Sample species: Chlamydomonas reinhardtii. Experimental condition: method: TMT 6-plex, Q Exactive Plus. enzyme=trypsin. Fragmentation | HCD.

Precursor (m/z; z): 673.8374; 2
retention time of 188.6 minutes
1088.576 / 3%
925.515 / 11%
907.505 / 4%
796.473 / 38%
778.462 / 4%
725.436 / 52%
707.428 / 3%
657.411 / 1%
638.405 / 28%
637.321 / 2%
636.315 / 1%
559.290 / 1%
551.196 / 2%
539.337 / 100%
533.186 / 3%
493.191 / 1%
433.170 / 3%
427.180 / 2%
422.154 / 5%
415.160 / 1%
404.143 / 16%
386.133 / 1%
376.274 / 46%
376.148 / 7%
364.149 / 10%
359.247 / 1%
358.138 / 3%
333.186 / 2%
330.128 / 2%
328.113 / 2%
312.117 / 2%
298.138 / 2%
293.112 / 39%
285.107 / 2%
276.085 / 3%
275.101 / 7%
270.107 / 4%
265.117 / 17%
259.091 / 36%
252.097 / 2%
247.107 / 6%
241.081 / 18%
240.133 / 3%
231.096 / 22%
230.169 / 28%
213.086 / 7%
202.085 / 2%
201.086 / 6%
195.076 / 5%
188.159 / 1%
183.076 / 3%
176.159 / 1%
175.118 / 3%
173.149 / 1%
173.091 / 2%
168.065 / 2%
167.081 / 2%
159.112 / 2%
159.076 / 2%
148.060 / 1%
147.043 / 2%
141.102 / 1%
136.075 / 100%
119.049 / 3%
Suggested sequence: EEYEASVYK[+229.1629] - near certain, 99%
PTMs: a TMT 6/10/11-plex tag on K9
Formula: C58[13C]4H92N11[15N]O21
Precursor error: -0.2 ppm
Share of listed intensity explained: 87%
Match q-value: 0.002
Protein: Calcium-transporting ATPase (CHLRE_12g505350v5, A0A2K3D2Z5)
Residues: 464-472
Measured neutral mass: 1345.660 Da
Residues the ladder does not order: none
Peak annotations:
y1 376.274
y2 539.337
y3 638.405
y4 725.436
y5 796.473
y6 925.515
y7 1088.576
b2 259.091
b3 422.154
b4 551.196
y1-NH3 359.247
y4-H2O 707.428
y5-H2O 778.462
y6-H2O 907.505
b2-H2O 241.081
b3-H2O 404.143
b4-H2O 533.186
a2 231.096
internal AS 159.076
internal EA-CO 173.091
internal EA-H2O 183.076
internal EA 201.086
internal EY-CO 265.117
internal EY-H2O 275.101
internal EY 293.112
internal YEA 364.149
internal EYEA 493.191
immonium Y 136.075
cleaved tag 230.169